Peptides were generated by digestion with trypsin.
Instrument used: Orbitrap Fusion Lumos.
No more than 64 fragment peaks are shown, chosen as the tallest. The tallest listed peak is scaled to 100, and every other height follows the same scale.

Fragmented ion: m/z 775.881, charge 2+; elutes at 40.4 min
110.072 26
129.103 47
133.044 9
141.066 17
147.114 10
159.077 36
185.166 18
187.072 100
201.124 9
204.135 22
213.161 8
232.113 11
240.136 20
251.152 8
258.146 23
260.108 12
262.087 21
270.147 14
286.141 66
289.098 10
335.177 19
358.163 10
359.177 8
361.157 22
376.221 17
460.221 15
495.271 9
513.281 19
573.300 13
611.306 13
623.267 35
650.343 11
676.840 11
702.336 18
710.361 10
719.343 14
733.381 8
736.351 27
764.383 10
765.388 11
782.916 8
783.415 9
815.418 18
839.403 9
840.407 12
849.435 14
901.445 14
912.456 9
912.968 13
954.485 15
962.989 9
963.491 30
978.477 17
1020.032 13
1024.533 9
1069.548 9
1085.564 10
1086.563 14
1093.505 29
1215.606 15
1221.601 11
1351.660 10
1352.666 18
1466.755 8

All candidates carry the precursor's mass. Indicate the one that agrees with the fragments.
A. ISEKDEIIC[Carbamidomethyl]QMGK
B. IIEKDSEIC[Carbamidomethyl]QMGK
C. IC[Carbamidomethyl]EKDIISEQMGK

ISEKDEIIC[Carbamidomethyl]QMGK, listed as A.

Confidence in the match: 99%
Assignments: 129.10 = y1-H2O | 133.04 = imm. C(cam) | 147.11 = y1 | 201.12 = b2 | 204.14 = y2 | 335.18 = y3 | 358.16 = internal DEI | 611.31 = y10²⁺ | 623.27 = y5 | 702.34 = b6 | 719.34 = y12²⁺ | 736.35 = y6 | 815.42 = b7 | 849.44 = y7 | 978.48 = y8 | 1093.51 = y9 | 1221.60 = y10